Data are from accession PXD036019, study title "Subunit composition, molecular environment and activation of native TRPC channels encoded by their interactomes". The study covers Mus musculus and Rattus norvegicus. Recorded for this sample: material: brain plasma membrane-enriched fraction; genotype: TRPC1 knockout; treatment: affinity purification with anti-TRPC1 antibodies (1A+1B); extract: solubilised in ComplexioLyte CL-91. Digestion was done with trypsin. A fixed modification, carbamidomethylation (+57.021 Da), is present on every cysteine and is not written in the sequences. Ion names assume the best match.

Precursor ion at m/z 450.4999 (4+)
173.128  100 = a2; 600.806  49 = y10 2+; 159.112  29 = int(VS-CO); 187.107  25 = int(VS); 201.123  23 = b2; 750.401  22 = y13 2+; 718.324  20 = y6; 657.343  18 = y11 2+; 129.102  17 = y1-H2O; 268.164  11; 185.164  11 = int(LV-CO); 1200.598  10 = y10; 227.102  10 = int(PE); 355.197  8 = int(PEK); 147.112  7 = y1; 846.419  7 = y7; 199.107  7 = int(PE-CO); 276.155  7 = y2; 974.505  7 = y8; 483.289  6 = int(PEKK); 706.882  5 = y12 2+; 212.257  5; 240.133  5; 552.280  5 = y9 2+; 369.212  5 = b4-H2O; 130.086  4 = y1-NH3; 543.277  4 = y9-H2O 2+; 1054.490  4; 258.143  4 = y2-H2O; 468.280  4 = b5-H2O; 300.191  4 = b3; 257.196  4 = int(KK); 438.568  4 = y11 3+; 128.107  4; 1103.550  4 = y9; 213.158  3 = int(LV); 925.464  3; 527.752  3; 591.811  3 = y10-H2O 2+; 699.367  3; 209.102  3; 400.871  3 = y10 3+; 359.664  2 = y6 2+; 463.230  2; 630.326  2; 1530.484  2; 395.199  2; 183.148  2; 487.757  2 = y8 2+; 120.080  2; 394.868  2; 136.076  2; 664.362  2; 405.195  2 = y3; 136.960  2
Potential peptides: {"SLVSVLPEKKPSEEEK": "99%"}
Formula: C79H135N19O28
Mass error: -1.1 ppm
Explained intensity: 88%
Backbone bonds with an ion: 12 of 15
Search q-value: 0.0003
Stretches of unproven order: S1-L2, P11-E13